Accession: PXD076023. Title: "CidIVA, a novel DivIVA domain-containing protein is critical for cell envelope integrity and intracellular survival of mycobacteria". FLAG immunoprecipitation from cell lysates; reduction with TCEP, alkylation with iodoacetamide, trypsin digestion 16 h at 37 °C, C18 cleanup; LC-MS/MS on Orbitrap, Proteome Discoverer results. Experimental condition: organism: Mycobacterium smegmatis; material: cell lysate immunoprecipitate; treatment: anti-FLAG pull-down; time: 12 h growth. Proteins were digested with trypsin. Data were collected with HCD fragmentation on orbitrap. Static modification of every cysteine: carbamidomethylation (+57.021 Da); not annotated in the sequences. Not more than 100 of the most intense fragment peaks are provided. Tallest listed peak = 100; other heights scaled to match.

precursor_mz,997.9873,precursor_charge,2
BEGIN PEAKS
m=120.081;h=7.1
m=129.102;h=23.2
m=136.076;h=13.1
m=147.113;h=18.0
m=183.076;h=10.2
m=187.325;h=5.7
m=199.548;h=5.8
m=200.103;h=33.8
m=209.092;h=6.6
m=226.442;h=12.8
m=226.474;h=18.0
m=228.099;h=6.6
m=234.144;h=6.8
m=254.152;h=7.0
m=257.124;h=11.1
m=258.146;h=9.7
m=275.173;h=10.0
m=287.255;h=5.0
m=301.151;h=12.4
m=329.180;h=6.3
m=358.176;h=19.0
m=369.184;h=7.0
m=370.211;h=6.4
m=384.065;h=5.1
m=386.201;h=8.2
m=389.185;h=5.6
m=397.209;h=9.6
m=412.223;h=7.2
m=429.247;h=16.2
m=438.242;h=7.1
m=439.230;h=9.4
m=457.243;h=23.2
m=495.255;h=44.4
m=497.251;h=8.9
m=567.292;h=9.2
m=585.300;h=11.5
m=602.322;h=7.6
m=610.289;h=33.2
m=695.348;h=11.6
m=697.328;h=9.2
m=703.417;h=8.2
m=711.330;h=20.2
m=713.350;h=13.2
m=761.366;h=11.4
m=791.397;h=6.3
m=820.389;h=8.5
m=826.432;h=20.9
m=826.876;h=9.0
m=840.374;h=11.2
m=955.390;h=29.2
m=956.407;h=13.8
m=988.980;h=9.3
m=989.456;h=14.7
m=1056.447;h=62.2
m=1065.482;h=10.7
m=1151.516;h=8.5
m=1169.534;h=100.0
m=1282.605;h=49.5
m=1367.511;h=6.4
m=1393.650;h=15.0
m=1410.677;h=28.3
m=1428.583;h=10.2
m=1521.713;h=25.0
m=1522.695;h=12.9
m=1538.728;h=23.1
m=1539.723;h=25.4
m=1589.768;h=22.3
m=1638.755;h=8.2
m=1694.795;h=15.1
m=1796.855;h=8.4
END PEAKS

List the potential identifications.
1. AQTGVQQILTDETN[+0.9840]GYGAK 0.99

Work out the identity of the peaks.
129.102  y1-H2O+
136.076  Imm-Y
147.113  y1+
183.076  b2-NH3+
200.103  b2+
257.124  QQ internal
258.146  y3-NH3+
275.173  y3+
301.151  b3+
358.176  b4+
370.211  QQI internal
386.201  QTGV internal
429.247  a5+
438.242  y4+
439.230  b5-H2O+
457.243  b5+
495.255  y5+
567.292  b6-H2O+
585.300  b6+
610.289  y6+
695.348  b7-H2O+
697.328  y13-NH3++
711.330  y7+
713.350  b7+
761.366  y14-NH3++
826.432  b8+
840.374  y8+
955.390  y9+
988.980  precursor-H2O++
989.456  precursor-NH3++
1056.447  y10+
1151.516  y11-H2O+
1169.534  y11+
1282.605  y12+
1393.650  y13-NH3+
1410.677  y13+
1521.713  y14-NH3+
1538.728  y14+
1539.723  b15-H2O+
1694.795  y16+

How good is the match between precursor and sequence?
Error +0.4 ppm vs. calculated m/z 997.9869.

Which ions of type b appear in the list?
b2, b3, b4, b5, b6, b7 and b8.

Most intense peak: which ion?
m/z 1169.534 is due to y11+, that is, the last 11 residues (LTDETNGYGAK), charge 1+.